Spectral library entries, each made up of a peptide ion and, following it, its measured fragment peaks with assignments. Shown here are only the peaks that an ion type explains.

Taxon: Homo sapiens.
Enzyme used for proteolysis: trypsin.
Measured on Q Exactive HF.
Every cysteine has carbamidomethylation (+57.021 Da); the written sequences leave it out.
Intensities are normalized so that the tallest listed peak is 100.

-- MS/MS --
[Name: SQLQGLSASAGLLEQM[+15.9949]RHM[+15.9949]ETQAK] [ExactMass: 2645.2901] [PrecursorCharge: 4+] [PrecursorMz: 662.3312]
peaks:
- (216.099, 100) <b2>
- (129.103, 26) <y1-18>
- (1010.487, 26) <y18^2>
- (767.369, 24) <y12^2>
- (852.418, 23) <y14^2>
- (820.417, 23) <y14-64^2>
- (899.454, 22) <y16-64^2>
- (242.151, 21) <internal-QL>
- (143.118, 20) <internal-GL-28>
- (329.183, 19) <b3>
- (299.172, 19) <internal-LQG>
- (931.451, 19) <y16^2>
- (147.113, 16) <y1>
- (199.072, 15) <b2-17>
- (855.936, 14) <y15-64^2>
- (1095.547, 13) <y20^2>
- (887.938, 13) <y15^2>
- (1063.547, 12) <y20-64^2>
- (159.077, 11) <internal-SA>
- (966.970, 11) <y17^2>
- (934.972, 10) <y17-64^2>
- (131.082, 10) <internal-SA-28>
- (201.124, 10) <y2-17>
- (710.823, 10) <y11^2>
- (186.088, 9) <internal-QG>
- (171.113, 9) <internal-GL>
- (130.087, 9) <y1-17>
- (823.909, 9) <y13^2>
- (678.824, 7) <y11-64^2>
- (679.331, 7) <y11-64^2+i>
- (447.259, 6) <y4>
- (110.071, 6) <H immonium>
- (218.150, 6) <y2>
- (240.134, 6) <internal-GLS-18>
- (188.103, 6) <a2>
- (346.212, 5) <y3>
- (258.148, 5) <internal-GLS>
Estimated confidence: firm

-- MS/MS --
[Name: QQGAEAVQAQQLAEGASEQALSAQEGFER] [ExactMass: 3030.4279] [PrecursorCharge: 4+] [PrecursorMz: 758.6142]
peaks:
- (923.423, 100) <y8>
- (1036.506, 46) <y9>
- (836.391, 42) <y7>
- (765.353, 35) <y6>
- (1107.545, 31) <y10>
- (508.252, 31) <y4>
- (684.332, 28) <b7>
- (585.264, 27) <b6>
- (200.103, 25) <internal-QA>
- (637.294, 23) <y5>
- (812.390, 20) <b8>
- (568.239, 19) <b6-17>
- (257.125, 18) <b2>
- (258.107, 17) <internal-EQ>
- (240.098, 17) <b2-17>
- (328.163, 16) <internal-QAQ>
- (1235.604, 16) <y11>
- (175.119, 15) <y1>
- (883.428, 14) <b9>
- (368.157, 14) <b4-17>
- (311.135, 13) <internal-EQA-18>
- (667.309, 13) <b7-17>
- (129.066, 12) <internal-GA>
- (497.198, 11) <b5-17>
- (297.120, 11) <b3-17>
- (666.322, 10) <b7-18>
- (345.141, 10) <internal-SEQ>
- (329.145, 10) <internal-EQA>
- (201.087, 9) <internal-AE>
- (327.130, 9) <internal-SEQ-18>
- (794.381, 9) <b8-18>
- (1011.484, 9) <b10>
- (567.253, 9) <b6-18>
- (1451.683, 9) <y13>
- (416.178, 8) <internal-ASEQ>
- (217.082, 8) <internal-SE>
- (1139.549, 8) <b11>
- (866.408, 8) <b9-17>
- (748.329, 7) <y6-17>
- (618.311, 7) <y11^2>
- (514.225, 7) <b5>
- (199.071, 6) <internal-SE-18>
- (609.301, 6) <y11-18^2>
- (239.114, 6) <b2-18>
- (1364.655, 6) <y12>
- (451.232, 6) <y3>
- (183.076, 6) <internal-AE-18>
- (304.161, 5) <y2>
- (1218.576, 5) <y11-17>
Estimated confidence: firm

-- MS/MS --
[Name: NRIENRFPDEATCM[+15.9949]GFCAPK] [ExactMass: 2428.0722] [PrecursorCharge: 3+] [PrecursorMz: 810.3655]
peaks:
- (789.368, 100) <prec-64^3+i>
- (789.037, 59) <prec-64^3>
- (244.166, 54) <y2>
- (571.789, 22) <b9^2>
- (129.102, 21) <y1-18>
- (120.081, 17) <F immonium>
- (147.113, 15) <y1>
- (226.155, 13) <y2-18>
- (133.043, 13) <C(cam) immonium>
- (904.396, 12) <b15^2>
- (315.204, 9) <y3>
- (977.922, 7) <b16^2>
- (802.374, 7) <b13^2>
- (1094.471, 6) <y10-64>
- (1093.476, 5) <b18^2>
- (913.468, 5) <b7-17>
- (804.696, 5) <prec-17^3>
- (793.366, 5) <b13-18^2>
- (722.351, 5) <b12^2>
- (636.312, 5) <b10^2>
- (1057.954, 5) <b17^2>
- (513.279, 5) <b4>
- (671.829, 4) <b11^2>
- (1223.517, 4) <y11-64>
- (622.306, 4) <y5>
- (475.236, 4) <y4>
- (130.087, 4) <y1-17>
- (392.218, 3) <b6^2>
Estimated confidence: firm